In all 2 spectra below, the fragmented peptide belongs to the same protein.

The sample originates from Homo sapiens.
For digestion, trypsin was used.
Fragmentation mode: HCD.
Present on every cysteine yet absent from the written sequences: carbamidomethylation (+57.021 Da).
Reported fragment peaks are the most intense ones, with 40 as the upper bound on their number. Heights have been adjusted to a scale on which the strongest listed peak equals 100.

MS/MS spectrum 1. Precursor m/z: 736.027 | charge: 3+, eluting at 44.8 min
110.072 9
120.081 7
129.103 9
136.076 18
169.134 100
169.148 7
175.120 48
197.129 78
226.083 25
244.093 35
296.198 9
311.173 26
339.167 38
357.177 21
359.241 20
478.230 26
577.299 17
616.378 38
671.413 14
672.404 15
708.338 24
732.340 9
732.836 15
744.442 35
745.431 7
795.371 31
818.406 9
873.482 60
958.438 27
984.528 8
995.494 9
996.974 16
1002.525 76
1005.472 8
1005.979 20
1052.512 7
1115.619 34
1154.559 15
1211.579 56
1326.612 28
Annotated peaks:
  175.12 y1
  478.23 y4
  577.30 y5
  708.34 y6
  795.37 y7
  958.44 y8
  1154.56 y10
  1211.58 y11
  1326.61 y12
  732.34 y13++
  1005.47 y18++
  197.13 b2
  296.20 b3
  995.49 b9
  1052.51 b10
  996.97 y18-NH3++
  169.13 a2
  110.07 immonium H
  120.08 immonium F
  136.08 immonium Y
  732.84 y13++ M+1
Rank 1: PVVTFQAHDGPVYSMVSTDR
Certainty: 0.99

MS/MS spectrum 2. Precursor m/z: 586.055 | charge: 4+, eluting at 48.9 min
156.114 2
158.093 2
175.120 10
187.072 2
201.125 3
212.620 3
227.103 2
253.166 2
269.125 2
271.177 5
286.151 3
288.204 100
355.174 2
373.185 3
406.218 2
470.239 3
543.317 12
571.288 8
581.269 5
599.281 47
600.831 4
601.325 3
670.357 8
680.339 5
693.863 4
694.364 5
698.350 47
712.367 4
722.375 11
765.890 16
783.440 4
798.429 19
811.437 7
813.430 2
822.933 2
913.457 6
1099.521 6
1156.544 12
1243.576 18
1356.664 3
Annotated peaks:
  175.12 y1
  288.20 y2
  543.32 y9++
  600.83 y10++
  693.86 y12++
  722.38 y13++
  765.89 y14++
  286.15 b2
  373.19 b3
  470.24 b4
  599.28 b5
  698.35 b6
  811.44 b7
  406.22 b7++
  158.09 y1-NH3
  271.18 y2-NH3
  813.43 y15-H2O++
  269.13 b2-NH3
  355.17 b3-H2O
  581.27 b5-H2O
  680.34 b6-H2O
  571.29 a5
  670.36 a6
  783.44 a7
  187.07 int GE
  201.13 int LS
  227.10 int PE
  694.36 y12++ M+1
Rank 1: ERSPEVLSGGEDGAVRLWDLR
Certainty: 0.99

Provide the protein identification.
THO complex subunit 6 (THOC6, Q86W42).

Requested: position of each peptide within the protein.
PVVTFQAHDGPVYSMVSTDR (68-87), ERSPEVLSGGEDGAVRLWDLR (178-198).

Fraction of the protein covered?
12% coverage, from 41 of 341 residues.